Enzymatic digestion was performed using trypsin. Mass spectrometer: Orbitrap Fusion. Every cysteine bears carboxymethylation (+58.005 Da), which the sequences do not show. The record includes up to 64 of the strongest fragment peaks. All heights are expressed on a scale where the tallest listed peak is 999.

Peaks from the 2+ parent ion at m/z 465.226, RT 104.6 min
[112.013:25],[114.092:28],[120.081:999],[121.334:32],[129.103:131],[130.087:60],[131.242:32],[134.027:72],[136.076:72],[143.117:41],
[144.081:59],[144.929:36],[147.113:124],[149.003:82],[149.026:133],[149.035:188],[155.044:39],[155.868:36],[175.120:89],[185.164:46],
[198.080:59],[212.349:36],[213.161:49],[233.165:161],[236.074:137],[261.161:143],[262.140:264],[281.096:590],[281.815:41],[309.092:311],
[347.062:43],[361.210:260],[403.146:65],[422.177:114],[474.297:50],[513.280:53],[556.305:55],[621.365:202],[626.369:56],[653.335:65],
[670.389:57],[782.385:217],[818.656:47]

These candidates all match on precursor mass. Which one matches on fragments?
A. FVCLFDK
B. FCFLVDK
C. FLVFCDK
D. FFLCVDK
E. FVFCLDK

Option: B; peptide: FCFLVDK. Matched b and y ion counts: 3 for A, 7 for B, 4 for C, 4 for D and 3 for E.

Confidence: 0.99
Fragment matches: immonium F at 120.081 | a2 at 281.096 | b2 at 309.092 | y2 at 262.140 | y3 at 361.210 | y6 at 782.385 | y5 at 621.365 | internal FL-CO at 233.165 | internal FL at 261.161 | y1-H2O at 129.103 | y1 at 147.113 | internal CFL at 422.177 | y1-NH3 at 130.087 | y4 at 474.297 | internal LV at 213.161 | internal LV-CO at 185.164